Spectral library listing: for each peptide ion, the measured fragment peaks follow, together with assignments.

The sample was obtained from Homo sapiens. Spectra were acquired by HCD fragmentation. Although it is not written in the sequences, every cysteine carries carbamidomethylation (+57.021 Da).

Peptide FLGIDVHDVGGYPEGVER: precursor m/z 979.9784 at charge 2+
963.452: 100.00 y9
737.470: 94.04
110.071: 83.85 imm. H
1062.519: 81.19 y10
1177.545: 77.75 y11
1314.607: 74.66 y12
887.458: 73.44
175.119: 71.07 y1
120.081: 70.10 imm. F
624.393: 65.47
318.180: 59.76 b3
686.344: 57.54 y6
460.250: 48.10 y4
227.175: 47.13
199.180: 46.98
261.159: 45.84 b2
326.243: 44.04
233.164: 43.14 a2
897.443: 38.33 b8
657.806: 37.40 y12++
1220.554: 34.69
850.406: 32.48
251.150: 32.07
906.428: 31.86 y8
304.161: 30.96 y2
286.139: 28.48 internal GID
695.383: 27.33
213.159: 27.32
477.318: 26.06
253.093: 25.32 internal HD
352.157: 25.29
136.075: 25.18 imm. Y
425.312: 24.84
709.479: 24.52
143.117: 24.35
523.145: 24.01
843.424: 23.71
636.229: 23.28
774.373: 22.92
996.514: 22.29 b9
1073.493: 22.18
1528.690: 21.93 y14
244.166: 21.41
546.293: 21.25 b5
596.393: 20.67
688.373: 20.46
479.221: 19.47
687.338: 19.01
364.229: 18.99
913.437: 18.97
1221.537: 18.95
129.101: 18.09
702.381: 17.83
1413.640: 17.69
1529.638: 17.10
849.399: 17.09
1316.574: 16.97
849.885: 16.89
765.348: 16.36
455.281: 16.30
433.204: 16.17
660.308: 16.10
898.430: 15.67
227.100: 15.45 internal PE
ID confidence: 99%